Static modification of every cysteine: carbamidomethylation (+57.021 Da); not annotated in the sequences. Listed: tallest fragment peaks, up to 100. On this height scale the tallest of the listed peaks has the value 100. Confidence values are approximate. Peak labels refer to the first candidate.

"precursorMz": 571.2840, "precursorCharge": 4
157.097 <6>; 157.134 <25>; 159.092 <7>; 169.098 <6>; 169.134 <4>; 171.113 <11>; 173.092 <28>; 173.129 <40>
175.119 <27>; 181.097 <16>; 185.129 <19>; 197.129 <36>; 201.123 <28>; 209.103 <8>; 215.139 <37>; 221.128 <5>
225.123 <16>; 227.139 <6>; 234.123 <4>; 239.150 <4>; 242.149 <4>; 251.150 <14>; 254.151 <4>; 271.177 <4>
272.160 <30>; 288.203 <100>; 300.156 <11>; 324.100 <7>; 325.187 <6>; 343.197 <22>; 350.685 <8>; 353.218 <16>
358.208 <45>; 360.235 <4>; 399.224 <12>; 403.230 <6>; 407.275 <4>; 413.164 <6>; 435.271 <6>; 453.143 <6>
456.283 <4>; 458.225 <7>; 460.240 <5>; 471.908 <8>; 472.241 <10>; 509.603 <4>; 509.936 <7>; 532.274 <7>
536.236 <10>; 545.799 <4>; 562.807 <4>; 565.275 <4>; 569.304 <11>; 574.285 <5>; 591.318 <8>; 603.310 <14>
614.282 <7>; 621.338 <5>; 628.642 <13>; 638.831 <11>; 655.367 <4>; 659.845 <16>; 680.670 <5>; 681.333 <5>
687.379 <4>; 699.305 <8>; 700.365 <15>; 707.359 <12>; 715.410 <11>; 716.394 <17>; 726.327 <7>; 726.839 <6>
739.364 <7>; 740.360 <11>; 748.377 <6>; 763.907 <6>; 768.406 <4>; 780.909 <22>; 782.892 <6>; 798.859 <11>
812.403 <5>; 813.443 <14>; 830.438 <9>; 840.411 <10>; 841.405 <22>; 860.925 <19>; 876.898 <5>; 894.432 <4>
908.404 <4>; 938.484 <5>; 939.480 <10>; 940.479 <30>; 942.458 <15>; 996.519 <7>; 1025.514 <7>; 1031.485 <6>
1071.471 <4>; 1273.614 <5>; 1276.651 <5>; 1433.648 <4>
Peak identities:
175.119	y1
215.139	a2
225.123	b2-H2O
271.177	y2-NH3
272.160	a3
288.203	y2
300.156	b3
350.685	y6++
399.224	b4
403.230	y3
413.164	int PAED
453.143	int YCE
532.274	y4
574.285	y14+++
591.318	y10++
603.310	y5
628.642	y15+++
659.845	y11++
680.670	y17+++
700.365	y6
716.394	y12++
726.839	b12-NH3++
780.909	y13++
813.443	y7
840.411	b14++
860.925	y14++
942.458	y15++
Leading candidate: ELGVYCEIHRPDLPAEDIR - 99%
Modifications: only the fixed ones
Precursor error: -4.0 ppm
Bond coverage: 15 of 18
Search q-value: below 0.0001
Source protein: GMP synthase [glutamine-hydrolyzing] (guaA, Q1D5W6)
Location: 27-45
Neutral mass: 2281.107 Da
Order taken from the database: E1-L2, R10-D12
Likely interfering peptide: AILHADFLDVRPTDK, 3+, precursor 570.98. Ions: b2 185.129, b4 435.271, y4 460.240, b6 621.338, y6 715.410, b7 768.406, y7 830.438, b9 996.519, y11 1276.651

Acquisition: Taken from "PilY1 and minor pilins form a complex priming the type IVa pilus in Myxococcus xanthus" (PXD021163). Material from Myxococcus xanthus DK 1622 was analysed. Sample conditions: strain: DK1622 derivative. Digested with trypsin. Acquisition instrument: Q Exactive.